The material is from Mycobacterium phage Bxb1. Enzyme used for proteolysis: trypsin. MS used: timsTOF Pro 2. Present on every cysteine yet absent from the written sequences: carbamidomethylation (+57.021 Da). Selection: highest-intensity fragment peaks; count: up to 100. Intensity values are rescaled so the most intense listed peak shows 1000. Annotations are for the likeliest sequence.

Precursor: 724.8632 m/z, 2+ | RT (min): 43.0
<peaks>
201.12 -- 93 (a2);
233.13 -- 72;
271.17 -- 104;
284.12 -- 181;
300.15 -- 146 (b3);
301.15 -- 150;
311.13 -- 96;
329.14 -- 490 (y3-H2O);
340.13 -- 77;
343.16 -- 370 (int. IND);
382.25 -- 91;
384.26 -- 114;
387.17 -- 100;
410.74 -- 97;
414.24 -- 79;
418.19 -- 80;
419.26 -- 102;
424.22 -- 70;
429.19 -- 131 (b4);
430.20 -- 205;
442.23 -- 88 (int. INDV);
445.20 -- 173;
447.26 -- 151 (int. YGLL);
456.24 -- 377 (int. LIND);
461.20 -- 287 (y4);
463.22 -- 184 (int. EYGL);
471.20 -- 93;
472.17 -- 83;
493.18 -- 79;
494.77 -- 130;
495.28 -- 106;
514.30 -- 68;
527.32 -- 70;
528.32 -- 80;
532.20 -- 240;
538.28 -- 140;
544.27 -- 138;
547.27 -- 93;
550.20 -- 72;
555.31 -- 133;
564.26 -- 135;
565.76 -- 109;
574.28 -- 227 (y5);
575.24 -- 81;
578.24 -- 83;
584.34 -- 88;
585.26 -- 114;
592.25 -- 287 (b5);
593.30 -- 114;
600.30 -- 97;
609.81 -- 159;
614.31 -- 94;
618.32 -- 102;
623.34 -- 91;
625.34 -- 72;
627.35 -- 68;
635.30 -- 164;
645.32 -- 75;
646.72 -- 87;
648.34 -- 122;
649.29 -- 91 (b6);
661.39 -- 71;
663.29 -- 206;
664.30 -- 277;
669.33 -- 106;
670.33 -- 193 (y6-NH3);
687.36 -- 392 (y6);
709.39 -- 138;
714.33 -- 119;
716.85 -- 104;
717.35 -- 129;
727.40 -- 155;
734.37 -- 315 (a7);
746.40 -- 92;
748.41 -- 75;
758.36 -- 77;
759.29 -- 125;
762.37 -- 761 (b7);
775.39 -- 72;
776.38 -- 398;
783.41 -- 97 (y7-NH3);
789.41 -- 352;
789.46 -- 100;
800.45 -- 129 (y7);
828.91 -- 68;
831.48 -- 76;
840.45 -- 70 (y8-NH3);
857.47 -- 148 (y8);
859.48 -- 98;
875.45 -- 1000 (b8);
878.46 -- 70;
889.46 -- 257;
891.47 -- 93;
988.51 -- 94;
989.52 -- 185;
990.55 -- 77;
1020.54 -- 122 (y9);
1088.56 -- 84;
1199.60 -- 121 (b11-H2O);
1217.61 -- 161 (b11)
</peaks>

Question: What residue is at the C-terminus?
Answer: Asparagine, written N.

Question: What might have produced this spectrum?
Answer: VEAEYGLLINDVN
ID confidence: secure, 99%
Alternatives: -

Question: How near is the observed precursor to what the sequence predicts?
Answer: The m/z should be 724.8670 in theory, so the error is -5.3 ppm.

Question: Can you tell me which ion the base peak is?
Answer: The peak at m/z 875.45 is b8: the first 8 residues (VEAEYGLL), charge 1+.